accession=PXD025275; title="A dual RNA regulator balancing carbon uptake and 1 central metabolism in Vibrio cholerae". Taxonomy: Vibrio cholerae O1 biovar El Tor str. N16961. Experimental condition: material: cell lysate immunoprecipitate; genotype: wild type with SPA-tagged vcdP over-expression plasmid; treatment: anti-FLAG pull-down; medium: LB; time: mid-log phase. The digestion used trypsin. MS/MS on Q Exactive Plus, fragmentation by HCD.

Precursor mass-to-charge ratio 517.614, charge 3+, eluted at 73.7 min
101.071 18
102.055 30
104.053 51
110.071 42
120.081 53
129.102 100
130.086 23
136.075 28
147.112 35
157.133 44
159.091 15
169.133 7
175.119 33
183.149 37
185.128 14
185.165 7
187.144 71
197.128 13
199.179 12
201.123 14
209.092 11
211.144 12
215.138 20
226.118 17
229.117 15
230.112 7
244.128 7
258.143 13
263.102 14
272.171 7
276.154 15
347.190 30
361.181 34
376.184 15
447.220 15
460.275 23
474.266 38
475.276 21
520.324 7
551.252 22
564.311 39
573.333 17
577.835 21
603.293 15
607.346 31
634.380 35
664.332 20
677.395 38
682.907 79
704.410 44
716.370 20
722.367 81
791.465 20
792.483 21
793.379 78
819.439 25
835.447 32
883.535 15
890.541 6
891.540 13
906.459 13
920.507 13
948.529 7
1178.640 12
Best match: MNKTQLIDFIAEK, 99%
Elemental formula: C69H115N17O21S; Monoisotopic mass: 1549.8174 Da; Backbone bonds with an ion: 8 of 12; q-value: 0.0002; From protein: DNA-binding protein HU-alpha (hupA, Q9KV83); Taxon: Vibrio cholerae
Annotated peaks: immonium Q 101.071, immonium E 102.055, immonium M 104.053, immonium F 120.081, y1-H2O 129.102, y1-NH3 130.086, y1 147.112, b4-H2O²⁺ 229.117, y2-H2O 258.143, y2 276.154, y3 347.190, int IDF 376.184, int DFIA 447.220, y4 460.275, b5 603.293, y5 607.346, b6 716.370, y6 722.367, y7 835.447, y8 948.529